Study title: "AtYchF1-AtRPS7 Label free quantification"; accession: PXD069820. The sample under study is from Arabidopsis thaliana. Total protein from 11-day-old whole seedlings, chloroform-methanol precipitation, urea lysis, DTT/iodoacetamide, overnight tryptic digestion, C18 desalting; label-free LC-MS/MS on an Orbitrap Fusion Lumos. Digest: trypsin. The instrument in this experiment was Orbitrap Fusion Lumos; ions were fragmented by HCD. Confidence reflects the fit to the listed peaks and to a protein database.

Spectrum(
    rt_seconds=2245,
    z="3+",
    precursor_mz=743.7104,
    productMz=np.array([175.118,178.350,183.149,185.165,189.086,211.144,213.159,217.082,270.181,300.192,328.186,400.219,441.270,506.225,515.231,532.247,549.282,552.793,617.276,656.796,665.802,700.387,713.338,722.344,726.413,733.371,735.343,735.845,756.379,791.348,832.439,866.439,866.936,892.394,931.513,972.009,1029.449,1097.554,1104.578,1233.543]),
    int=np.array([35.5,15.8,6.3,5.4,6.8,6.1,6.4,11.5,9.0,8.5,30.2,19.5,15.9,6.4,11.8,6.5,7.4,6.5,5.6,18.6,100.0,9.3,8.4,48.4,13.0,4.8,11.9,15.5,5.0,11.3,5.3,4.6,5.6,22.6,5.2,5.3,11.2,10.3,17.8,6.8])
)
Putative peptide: SEAPIVETNEEVVVEEAEKK
Probability: 90%
Formula: C95H157N23O38; Theoretical neutral mass: 2228.1060 Da; Share of listed intensity explained: 8%; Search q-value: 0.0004; Protein: Cytosolic calcium-binding protein 2 (CCaP2, O65370); Species: Arabidopsis thaliana; Observed mass: 2228.109 Da; Residues the ladder does not order: S1-E2, A3-I5, V6-V12, E15-K20
Fragment assignments:
| m/z | ion |
|---|---|
| 217.08 | b2 |
| 189.09 | a2 |
| 866.94 | y15^2 iso1 |
| 832.44 | y7 |
| 931.51 | y8 |
| 733.37 | y6 |
| 866.44 | y15^2 |